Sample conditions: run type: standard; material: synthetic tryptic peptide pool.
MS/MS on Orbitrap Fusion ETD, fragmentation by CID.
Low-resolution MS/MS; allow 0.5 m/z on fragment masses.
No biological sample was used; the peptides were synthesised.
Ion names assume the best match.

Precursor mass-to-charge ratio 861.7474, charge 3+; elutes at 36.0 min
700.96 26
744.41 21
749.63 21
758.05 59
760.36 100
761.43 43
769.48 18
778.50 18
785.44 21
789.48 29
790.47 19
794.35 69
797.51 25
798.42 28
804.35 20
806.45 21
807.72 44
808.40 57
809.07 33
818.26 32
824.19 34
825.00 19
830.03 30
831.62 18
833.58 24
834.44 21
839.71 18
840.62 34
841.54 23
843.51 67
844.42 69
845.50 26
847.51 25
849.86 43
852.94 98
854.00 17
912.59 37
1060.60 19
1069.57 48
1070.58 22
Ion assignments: b(13)^2 (758.05), y(8) (760.36), y(8) iso1 (761.43), b(14)-H2O^2 (797.51), b(14)^2 (806.45), y(23)^3 (824.19), b(8) (843.51), b(16)^2 (912.59), y(11) (1069.57), y(11) iso1 (1070.58)
Interpretation: LPASGEC[Carbamidomethyl]QWHYANPLVPSSSSPAK
Match confidence: weak
Precursor neutral mass: 2582.220 Da